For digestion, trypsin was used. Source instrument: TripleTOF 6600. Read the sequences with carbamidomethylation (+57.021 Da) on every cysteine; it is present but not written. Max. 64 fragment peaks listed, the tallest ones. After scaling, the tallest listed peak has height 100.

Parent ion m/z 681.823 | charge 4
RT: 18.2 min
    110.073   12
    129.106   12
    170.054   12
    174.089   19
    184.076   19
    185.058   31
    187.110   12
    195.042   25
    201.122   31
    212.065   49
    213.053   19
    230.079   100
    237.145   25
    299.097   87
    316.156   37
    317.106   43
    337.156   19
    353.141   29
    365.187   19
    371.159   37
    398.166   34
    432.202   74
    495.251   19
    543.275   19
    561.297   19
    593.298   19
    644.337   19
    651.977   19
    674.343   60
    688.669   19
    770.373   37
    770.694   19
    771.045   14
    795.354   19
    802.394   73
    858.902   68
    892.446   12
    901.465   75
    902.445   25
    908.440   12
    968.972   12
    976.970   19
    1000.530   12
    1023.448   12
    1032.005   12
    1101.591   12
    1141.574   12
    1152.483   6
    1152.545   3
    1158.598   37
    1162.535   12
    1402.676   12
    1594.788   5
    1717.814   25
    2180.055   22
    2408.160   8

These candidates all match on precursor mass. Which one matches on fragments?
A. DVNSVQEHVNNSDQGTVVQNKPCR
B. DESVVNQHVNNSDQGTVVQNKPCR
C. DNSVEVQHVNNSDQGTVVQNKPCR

Answer: C

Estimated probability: 0.99
Explained peaks: 110.073 = immonium H | 201.122 = TV internal | 212.065 = b2-H2O+ | 213.053 = b2-NH3+ | 230.079 = b2+ | 299.097 = b3-H2O+ | 317.106 = b3+ | 398.166 = b4-H2O+ | 432.202 = y3+ | 543.275 = y4-NH3+ | 674.343 = y5+ | 770.373 = y20+++ | 802.394 = y6+ | 858.902 = y15++ | 901.465 = y7+ | 908.440 = y16++ | 976.970 = y17++ | 1000.530 = y8+ | 1032.005 = y18-H2O++ | 1101.591 = y9+ | 1141.574 = y10-NH3+ | 1158.598 = y10+ | 2180.055 = y19+ | 2408.160 = y21+